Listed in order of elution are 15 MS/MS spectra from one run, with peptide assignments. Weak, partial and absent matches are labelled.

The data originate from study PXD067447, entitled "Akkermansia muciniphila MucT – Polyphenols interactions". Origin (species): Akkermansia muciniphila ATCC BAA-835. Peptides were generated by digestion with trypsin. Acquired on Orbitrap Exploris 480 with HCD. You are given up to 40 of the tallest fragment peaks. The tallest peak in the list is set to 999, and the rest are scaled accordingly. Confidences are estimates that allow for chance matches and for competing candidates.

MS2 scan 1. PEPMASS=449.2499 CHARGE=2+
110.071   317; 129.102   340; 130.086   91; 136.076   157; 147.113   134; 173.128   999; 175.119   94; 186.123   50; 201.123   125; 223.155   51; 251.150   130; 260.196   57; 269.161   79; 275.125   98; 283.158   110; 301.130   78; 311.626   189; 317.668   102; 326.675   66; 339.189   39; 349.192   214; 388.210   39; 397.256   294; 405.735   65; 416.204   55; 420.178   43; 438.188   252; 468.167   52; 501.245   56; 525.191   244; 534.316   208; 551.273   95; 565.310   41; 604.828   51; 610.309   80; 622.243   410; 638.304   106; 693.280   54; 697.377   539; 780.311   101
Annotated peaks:
110.071,imm. H
129.102,y1-H2O+
130.086,y1-NH3+
136.076,imm. Y
147.113,y1+
173.128,a2+
201.123,b2+
223.155,int HI-CO
251.150,int HI
260.196,y2+
275.125,int HH
301.130,int YH
349.192,y5++
388.210,int HHI
397.256,y3+
405.735,y6++
438.188,int YHH
501.245,b4+
534.316,y4+
551.273,int IYHH
610.309,a5+
638.304,b5+
697.377,y5+
Peptide call: SIYHHIK
Estimated probability: 99%
Looks chimeric with: GKEIHSAPGCSCR/3 at m/z 448.88, with y1+ 175.119, b2+ 186.123, y4+ 468.167, y5+ 525.191, b5+ 565.310, y6+ 622.243, y7+ 693.280, y8+ 780.311

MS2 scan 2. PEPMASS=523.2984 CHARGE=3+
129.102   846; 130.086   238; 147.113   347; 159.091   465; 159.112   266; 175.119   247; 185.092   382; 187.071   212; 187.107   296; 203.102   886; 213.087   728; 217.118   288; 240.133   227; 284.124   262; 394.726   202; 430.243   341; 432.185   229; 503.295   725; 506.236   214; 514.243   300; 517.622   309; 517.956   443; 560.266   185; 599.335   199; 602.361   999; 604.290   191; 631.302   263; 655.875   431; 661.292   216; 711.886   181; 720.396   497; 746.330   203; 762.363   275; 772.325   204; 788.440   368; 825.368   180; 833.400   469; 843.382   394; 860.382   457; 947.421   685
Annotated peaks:
129.102,y1-H2O+
130.086,y1-NH3+
147.113,y1+
240.133,b2-H2O+
517.622,parent-NH3+++
517.956,parent-NH3+++ 13C
599.335,y11++
655.875,y12++
711.886,y13-NH3++
720.396,y13++
Peptide call: KEIQEGVRPELAAK
Estimated probability: 90%

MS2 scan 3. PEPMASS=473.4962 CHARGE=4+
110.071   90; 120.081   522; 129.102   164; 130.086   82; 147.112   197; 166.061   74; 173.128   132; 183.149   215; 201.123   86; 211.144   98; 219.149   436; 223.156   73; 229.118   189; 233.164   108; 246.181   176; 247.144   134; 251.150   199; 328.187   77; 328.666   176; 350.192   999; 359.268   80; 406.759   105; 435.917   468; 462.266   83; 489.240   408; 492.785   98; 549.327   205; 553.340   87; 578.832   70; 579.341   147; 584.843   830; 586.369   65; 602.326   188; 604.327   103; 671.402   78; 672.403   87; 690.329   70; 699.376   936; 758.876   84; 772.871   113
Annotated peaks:
110.071,imm. H
120.081,imm. F
129.102,y1-H2O+
130.086,y1-NH3+
147.112,y1+
604.327,y10++
690.329,b11-H2O++
772.871,b12++
Peptide call: FNREHPRPFESFISK
Estimated probability: 60%

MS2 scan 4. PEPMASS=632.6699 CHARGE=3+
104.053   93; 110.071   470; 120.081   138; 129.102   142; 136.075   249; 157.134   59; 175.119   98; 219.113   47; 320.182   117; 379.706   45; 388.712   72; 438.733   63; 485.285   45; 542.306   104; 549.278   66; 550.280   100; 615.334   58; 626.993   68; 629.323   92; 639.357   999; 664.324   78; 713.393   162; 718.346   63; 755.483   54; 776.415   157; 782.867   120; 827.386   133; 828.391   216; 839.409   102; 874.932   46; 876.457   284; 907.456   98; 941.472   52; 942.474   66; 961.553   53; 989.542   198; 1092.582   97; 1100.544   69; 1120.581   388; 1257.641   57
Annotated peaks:
104.053,imm. M
110.071,imm. H
136.075,imm. Y
175.119,y1+
320.182,y6++
388.712,y7++
438.733,b8++
485.285,y4+
542.306,y5+
626.993,parent-NH3+++
629.323,b11++
639.357,y6+
713.393,b7+
776.415,y7+
876.457,b8+
907.456,y8+
989.542,b9+
1092.582,a10+
1120.581,b10+
1257.641,b11+
Peptide call: RISGEGLYIMHPGPVNR
Estimated probability: 99%

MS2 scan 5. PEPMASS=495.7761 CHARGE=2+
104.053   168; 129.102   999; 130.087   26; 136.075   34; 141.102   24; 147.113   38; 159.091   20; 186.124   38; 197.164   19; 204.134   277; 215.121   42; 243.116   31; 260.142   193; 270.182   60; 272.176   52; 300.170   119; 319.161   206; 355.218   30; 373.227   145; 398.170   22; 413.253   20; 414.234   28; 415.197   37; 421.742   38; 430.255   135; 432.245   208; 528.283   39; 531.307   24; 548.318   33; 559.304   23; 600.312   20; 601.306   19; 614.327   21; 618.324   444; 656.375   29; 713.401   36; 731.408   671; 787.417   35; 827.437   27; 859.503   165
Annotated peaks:
104.053,imm. M
129.102,y1-H2O+
130.087,y1-NH3+
147.113,y1+
159.091,imm. W
186.124,y2-H2O+
204.134,y2+
243.116,b2-NH3+
260.142,b2+
272.176,int IW-CO
300.170,int IW
319.161,y3+
355.218,b3-H2O+
373.227,b3+
413.253,int IWL
414.234,y4-H2O+
415.197,int WLD
421.742,y7-NH3++
430.255,y7++
432.245,y4+
528.283,int IWLD
531.307,a4+
559.304,b4+
600.312,y5-H2O+
618.324,y5+
713.401,y6-H2O+
731.408,y6+
787.417,b6+
859.503,y7+
Peptide call: MKIWLDGK
Estimated probability: 99%

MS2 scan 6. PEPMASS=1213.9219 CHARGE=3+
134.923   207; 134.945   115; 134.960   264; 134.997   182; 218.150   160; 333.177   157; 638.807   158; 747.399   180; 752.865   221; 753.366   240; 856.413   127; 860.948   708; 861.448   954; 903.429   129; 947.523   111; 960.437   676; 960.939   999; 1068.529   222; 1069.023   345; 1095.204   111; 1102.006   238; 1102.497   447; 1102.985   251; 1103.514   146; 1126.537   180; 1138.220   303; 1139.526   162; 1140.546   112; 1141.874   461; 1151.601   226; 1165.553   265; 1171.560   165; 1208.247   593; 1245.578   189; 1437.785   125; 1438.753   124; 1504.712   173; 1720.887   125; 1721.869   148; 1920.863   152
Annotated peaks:
218.150,y2+
333.177,y3+
638.807,b11++
747.399,y7+
752.865,b13++
753.366,b13++ 13C
856.413,b8+
860.948,y17++
861.448,y17++ 13C
947.523,y9+
960.437,b16++
960.939,b16++ 13C
1068.529,y20++
1069.023,y20++ 13C
1102.006,b19++
1151.601,y11+
1208.247,parent-NH3+++
1437.785,y14+
1504.712,b13+
1720.887,y17+
Peptide call: LDESRAPSPWHIDWNDPADASKGFTVTANKDAK
Estimated probability: 90%

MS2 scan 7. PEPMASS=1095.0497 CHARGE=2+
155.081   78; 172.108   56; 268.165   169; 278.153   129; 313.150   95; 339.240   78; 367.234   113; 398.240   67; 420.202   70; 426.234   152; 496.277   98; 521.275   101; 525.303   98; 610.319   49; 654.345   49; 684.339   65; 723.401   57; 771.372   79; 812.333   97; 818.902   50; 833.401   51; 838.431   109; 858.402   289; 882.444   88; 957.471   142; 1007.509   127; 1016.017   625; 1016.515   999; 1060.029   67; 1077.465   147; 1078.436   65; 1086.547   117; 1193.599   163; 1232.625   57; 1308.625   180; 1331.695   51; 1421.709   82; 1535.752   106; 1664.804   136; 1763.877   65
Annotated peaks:
155.081,int PG
268.165,int PGL
278.153,y2+
313.150,b4+
367.234,int PGLV
398.240,a5+
426.234,b5+
496.277,int PGLVE
521.275,y5+
525.303,b6+
610.319,int PGLVEN
654.345,b7+
684.339,y6+
771.372,y7+
858.402,y8+
957.471,y9+
1007.509,y19-NH3++
1016.017,y19++
1016.515,y19++ 13C
1193.599,y11+
1232.625,b12+
1308.625,y12+
1331.695,b13+
1421.709,y13+
1535.752,y14+
1664.804,y15+
1763.877,y16+
Peptide call: ASPGLVENLDVHVSSYGSVMK
Estimated probability: 99%

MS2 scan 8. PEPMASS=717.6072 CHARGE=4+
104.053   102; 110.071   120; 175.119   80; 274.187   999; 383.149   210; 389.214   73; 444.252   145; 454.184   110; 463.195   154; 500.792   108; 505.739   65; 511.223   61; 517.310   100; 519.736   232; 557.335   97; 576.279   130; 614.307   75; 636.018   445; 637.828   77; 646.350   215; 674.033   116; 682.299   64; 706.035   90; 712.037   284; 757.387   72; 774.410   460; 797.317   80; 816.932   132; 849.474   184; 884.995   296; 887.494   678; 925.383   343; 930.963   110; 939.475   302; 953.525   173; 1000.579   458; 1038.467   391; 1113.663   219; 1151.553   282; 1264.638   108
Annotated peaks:
104.053,imm. M
Peptide call: FRYANNDMADLEAKLQEADAAGARVK
Estimated probability: 60%

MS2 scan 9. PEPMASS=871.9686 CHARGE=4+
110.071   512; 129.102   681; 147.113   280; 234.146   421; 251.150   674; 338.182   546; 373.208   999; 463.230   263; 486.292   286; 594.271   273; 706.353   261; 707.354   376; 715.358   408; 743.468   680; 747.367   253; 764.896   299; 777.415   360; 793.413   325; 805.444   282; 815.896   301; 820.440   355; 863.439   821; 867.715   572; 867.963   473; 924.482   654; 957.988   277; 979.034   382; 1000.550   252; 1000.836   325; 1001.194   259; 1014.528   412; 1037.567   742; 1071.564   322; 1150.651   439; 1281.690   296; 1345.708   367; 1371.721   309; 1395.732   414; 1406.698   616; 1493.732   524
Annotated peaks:
110.071,imm. H
129.102,y1-H2O+
147.113,y1+
234.146,y2+
373.208,b4+
463.230,int EHPV
486.292,b5+
706.353,b14-H2O++
715.358,b14++
743.468,y7+
764.896,b15++
793.413,b16++
867.715,parent-NH3++++
867.963,parent-NH3++++ 13C
957.988,b19++
979.034,y18++
1014.528,b20++
Peptide call: TGTLLSHTGHSLSHVGVTEIIFSTEHPVSILSK
Estimated probability: 90%
Looks chimeric with: IHSPNENFPVDLFSK/2 at m/z 872.44, with b2+ 251.150, b3+ 338.182, y7+ 805.444, y12+ 1406.698, y13+ 1493.732

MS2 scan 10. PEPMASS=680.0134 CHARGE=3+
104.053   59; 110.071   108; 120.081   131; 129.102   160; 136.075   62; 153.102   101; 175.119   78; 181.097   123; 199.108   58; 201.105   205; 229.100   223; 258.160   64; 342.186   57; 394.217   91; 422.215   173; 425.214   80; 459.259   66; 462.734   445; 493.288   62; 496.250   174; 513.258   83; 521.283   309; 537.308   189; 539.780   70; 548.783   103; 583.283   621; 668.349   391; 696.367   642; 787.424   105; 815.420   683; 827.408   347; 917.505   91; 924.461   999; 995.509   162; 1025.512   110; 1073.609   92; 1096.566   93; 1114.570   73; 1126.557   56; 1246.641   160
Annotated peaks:
104.053,imm. M
110.071,imm. H
120.081,imm. F
136.075,imm. Y
175.119,y1+
181.097,int PT-H2O
199.108,int PT
201.105,int PM-CO
229.100,int PM
342.186,int PML
394.217,a4+
422.215,b4+
425.214,y3+
462.734,y8++
493.288,a5+
496.250,y4+
513.258,y9++
521.283,b5+
548.783,b10-H2O++
583.283,y5+
668.349,b6+
696.367,y6+
787.424,a7+
815.420,b7+
827.408,y7+
924.461,y8+
995.509,b9-H2O+
1025.512,y9+
1096.566,b10-H2O+
1114.570,b10+
1126.557,y10+
Peptide call: ANVHVFFPTTPMLSAYSR
Estimated probability: 99%

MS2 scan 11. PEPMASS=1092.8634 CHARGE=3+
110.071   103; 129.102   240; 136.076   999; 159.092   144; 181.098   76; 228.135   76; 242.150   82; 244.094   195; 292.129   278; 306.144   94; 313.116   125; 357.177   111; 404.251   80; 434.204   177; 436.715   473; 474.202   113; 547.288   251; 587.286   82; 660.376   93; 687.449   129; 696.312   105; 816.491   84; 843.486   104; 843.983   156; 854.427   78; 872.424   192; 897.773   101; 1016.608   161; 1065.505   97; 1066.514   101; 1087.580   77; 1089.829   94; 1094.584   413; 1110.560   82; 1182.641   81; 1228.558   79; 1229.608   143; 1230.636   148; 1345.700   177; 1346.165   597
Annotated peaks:
110.071,imm. H
159.092,imm. W
228.135,b3+
357.177,b4+
436.715,y7++
587.286,b6+
872.424,y7+
Peptide call: IGGEMVPHEALEAAIMNIWNLDPADEERR
Estimated probability: 60%

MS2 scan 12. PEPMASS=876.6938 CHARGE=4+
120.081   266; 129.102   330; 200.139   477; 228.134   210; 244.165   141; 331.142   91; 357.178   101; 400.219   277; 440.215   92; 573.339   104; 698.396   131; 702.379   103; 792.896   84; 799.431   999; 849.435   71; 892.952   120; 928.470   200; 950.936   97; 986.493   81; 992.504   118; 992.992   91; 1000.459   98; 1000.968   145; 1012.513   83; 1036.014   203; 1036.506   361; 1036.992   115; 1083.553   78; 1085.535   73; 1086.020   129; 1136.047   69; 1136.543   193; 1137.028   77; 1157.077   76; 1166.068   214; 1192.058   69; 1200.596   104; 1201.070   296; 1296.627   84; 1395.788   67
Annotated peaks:
120.081,imm. F
200.139,int AK
228.134,int NL
331.142,b3+
357.178,int QID
400.219,y7++
573.339,y5+
702.379,y6+
799.431,y7+
849.435,y22+++
986.493,b18++
1157.077,b21-H2O++
1166.068,b21++
1296.627,b23++
Peptide call: AMQIDEAKADQITEKLADMLDFNLPEAVVER
Estimated probability: 90%

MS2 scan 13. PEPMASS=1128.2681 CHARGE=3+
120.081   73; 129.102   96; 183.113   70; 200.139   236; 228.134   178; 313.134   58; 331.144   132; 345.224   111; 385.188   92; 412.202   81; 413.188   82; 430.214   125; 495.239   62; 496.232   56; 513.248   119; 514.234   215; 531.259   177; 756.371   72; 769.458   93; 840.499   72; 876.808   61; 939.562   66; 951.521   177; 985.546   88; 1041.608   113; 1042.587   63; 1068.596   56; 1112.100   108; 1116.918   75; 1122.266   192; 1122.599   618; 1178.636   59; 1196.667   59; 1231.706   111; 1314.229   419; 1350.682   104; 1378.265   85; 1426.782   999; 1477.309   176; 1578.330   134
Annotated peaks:
120.081,imm. F
200.139,a2+
228.134,b2+
313.134,b3-H2O+
331.144,b3+
345.224,y3+
412.202,b4-H2O+
413.188,b4-NH3+
430.214,b4+
513.248,b5-H2O+
514.234,b5-NH3+
531.259,b5+
756.371,b8+
769.458,y7+
840.499,y8+
939.562,y9+
1041.608,y18++
1068.596,y10+
1122.266,parent-H2O+++
1122.599,parent-NH3+++
1178.636,y11-H2O+
1196.667,y11+
1314.229,y23++
1378.265,y25++
1426.782,y26++
1477.309,y27++
1578.330,y29++
Peptide call: QVCVTPGAPGFEDKIRDFIIQEVAPLVDAVR
Estimated probability: 90%

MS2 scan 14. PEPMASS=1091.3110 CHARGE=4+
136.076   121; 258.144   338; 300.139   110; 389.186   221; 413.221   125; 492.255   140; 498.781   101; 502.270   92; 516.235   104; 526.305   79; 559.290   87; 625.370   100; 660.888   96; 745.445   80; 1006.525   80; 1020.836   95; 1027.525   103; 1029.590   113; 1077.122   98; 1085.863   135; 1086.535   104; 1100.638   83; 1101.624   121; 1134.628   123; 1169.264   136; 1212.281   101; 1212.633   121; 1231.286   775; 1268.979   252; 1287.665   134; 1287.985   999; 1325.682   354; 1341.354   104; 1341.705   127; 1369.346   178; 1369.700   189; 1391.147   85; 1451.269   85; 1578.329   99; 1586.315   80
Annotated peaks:
136.076,imm. Y
258.144,b3+
389.186,b4+
502.270,b5+
559.290,b6+
1287.665,y34+++
Peptide call: SGIMLGLGETEEELFRSMDDLLEHGVTVLTLGQYLRPSR
Estimated probability: 60%

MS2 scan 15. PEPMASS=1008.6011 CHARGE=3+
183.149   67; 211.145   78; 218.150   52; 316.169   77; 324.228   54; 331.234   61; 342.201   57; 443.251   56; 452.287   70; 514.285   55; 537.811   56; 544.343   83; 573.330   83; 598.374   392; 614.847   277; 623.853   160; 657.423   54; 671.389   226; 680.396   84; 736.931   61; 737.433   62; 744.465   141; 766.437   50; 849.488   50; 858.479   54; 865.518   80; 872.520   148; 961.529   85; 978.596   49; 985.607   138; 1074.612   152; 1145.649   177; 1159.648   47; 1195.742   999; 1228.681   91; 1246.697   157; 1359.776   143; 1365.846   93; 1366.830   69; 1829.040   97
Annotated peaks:
183.149,int LP-CO
211.145,int LP
218.150,y2+
316.169,b3+
324.228,int LPL
331.234,y3+
342.201,int LID
443.251,int TLID
452.287,int PLLQ
537.811,b9++
544.343,y5+
573.330,b10++
598.374,y11++
614.847,b11-H2O++
623.853,b11++
657.423,y6+
671.389,b12-H2O++
680.396,b12++
736.931,b13++
737.433,b13++ 13C
744.465,y7+
858.479,b16++
872.520,y8+
961.529,b8+
985.607,y9+
1074.612,b9+
1145.649,b10+
1195.742,y11+
1228.681,b11-H2O+
1246.697,b11+
1359.776,b12+
1365.846,y13+
1829.040,b17+
Peptide call: ALMIFTRQLATLIDAGLPLLQSLNVLAK
Estimated probability: 90%